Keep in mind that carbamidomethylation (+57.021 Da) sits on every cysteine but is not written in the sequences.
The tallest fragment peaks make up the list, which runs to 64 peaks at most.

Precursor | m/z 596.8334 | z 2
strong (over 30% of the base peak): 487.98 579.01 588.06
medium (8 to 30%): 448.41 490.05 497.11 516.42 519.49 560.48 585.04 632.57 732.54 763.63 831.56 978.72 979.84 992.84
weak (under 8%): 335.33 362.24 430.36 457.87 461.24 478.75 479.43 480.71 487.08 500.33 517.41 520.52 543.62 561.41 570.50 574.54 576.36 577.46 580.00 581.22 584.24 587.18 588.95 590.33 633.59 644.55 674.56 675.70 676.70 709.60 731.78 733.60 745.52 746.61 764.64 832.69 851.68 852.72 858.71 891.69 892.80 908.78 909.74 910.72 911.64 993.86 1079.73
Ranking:
* LSTQMLALTSK (99%)
Calculated monoisotopic mass: 1191.6533 Da; Precursor mass error: -0.9 ppm; Matched intensity: 44%; Cleavages seen: 8 of 10; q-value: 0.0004; Measured neutral mass: 1191.652 Da
Ion assignments: 487.98 y(9)-H2O++; 588.06 precursor-H2O++; 497.11 y(9)++; 763.63 y(7)+; 519.49 y(5)+; 632.57 y(6)+; 992.84 y(9)+; 448.41 y(4)+; 764.64 y(7)+ M+1; 335.33 y(3)+; 858.71 b(8)+; 674.56 b(6)+; 993.86 y(9)+ M+1; 745.52 b(7)+; 891.69 y(8)+; 1079.73 y(10)+; 633.59 y(6)+ M+1; 520.52 y(5)+ M+1; 430.36 b(4)+

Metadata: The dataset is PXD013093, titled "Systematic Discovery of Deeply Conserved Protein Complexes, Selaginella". The sample was prepared from Selaginella moellendorffii. Conditions of this sample: run type: fraction series; material: green tissue; extract: native protein extract, size exclusion chromatography; fraction: SEC fraction 33. Digestion enzyme: trypsin. The instrument was Orbitrap Fusion Lumos. Fragment tolerance: 0.5 m/z.